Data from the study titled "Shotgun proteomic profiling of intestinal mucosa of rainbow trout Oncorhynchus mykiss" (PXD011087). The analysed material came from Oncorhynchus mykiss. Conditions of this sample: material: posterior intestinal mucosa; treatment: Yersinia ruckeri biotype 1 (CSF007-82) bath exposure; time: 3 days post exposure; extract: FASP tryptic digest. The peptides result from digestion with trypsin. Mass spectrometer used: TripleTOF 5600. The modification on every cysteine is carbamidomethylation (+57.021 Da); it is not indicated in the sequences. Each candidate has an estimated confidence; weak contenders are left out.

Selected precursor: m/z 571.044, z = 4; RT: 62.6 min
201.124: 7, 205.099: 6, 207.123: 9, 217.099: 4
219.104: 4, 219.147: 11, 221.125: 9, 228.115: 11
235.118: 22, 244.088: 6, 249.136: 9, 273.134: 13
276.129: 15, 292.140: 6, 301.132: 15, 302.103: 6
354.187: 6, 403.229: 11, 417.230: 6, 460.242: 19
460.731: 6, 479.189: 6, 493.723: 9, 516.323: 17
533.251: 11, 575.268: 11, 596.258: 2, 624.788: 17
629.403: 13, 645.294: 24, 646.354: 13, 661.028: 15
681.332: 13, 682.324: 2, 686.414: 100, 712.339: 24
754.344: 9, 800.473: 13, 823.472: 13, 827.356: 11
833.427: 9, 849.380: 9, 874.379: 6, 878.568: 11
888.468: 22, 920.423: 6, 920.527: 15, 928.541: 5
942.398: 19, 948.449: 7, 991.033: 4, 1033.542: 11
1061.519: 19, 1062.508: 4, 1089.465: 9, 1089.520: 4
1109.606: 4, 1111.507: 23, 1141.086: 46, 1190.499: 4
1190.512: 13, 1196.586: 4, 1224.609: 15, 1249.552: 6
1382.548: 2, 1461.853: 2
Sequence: HYADDLDRVYIPHGLILDR
Match confidence: 0.90
Alternative assignments: none close
Monoisotopic mass: 2280.1651 Da | Share of listed intensity explained: 32% | Cleavages seen: 9 of 18 | Observed mass: 2280.147 Da | Order not fixed by the main ion series: H1-Y2, A3-R8, V9-Y10, L17-R19
Interpreted peaks:
- a2, 273.134
- int PHG, 292.140
- b2, 301.132
- y3, 403.229
- b8 2+, 493.723
- y4, 516.323
- b10 2+, 624.788
- y5, 629.403
- y17 3+, 661.028
- b11 2+, 681.332
- y6, 686.414
- y7, 823.472
- y8, 920.527
- y17 2+, 991.033